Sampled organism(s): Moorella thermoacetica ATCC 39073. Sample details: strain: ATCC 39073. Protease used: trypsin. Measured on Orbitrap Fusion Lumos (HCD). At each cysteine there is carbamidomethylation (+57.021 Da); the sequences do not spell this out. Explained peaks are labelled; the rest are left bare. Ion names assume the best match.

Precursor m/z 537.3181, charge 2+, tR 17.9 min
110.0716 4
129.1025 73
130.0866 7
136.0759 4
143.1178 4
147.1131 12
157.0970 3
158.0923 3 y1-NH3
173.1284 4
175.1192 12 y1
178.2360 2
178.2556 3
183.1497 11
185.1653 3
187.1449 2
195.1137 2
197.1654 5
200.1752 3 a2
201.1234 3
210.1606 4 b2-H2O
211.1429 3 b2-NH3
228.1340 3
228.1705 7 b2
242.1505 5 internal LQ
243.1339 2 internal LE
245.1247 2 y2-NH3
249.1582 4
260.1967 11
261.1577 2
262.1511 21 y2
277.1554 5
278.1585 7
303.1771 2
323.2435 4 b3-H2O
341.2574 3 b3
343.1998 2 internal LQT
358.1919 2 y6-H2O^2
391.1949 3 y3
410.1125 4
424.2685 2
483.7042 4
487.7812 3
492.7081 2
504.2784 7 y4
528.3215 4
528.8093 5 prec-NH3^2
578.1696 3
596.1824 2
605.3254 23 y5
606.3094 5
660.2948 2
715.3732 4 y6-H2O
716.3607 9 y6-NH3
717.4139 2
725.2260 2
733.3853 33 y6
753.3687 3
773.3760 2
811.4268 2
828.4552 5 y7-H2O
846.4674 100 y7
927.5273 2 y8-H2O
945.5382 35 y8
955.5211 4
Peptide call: KVLQTLESR, probability 0.99
Precursor error: -2.2 ppm
Share of listed intensity explained: 57%
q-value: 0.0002
Stretches of unproven order: none